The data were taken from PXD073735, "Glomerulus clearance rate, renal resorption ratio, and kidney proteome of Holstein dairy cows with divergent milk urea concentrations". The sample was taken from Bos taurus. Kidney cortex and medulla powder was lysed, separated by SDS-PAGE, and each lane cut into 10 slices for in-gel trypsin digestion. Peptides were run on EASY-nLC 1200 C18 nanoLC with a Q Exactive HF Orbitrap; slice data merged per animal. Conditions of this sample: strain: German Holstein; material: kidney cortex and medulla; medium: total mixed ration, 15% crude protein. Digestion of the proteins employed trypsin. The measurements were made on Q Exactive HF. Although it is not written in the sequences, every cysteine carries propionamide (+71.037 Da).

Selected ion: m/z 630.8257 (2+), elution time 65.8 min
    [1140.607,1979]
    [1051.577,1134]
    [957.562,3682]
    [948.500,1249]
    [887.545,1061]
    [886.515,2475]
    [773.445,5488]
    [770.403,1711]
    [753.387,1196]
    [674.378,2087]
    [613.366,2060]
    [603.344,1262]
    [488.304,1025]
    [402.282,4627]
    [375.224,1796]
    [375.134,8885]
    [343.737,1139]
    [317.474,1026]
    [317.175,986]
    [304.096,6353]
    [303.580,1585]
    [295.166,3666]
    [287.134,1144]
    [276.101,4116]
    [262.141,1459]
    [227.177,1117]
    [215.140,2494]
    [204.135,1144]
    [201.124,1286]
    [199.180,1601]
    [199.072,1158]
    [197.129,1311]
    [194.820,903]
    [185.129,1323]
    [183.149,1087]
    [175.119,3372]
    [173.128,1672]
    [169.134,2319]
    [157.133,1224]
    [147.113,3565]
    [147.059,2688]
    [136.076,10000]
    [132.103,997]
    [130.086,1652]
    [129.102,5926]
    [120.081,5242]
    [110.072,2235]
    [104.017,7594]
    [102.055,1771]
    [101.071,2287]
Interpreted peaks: imm E (102.055), y1-H2O (129.102), y1-NH3 (130.086), a1 (147.059), y1 (147.113), y2 (262.141), a2 (276.101), b2 (304.096), b3 (375.134), y3 (375.224), y4 (488.304), y5 (603.344), y6 (674.378), y7 (773.445), y8 (886.515), y9 (957.562)
Peptide call: CEAIVADILDK [99%]
Mods: only the fixed ones
Elemental formula: C54H93N13O19S
Calculated mass: 1259.6431 Da
Backbone bonds with an ion: 9 of 10
Observed mass: 1259.637 Da
Order not fixed by the main ion series: C1-E2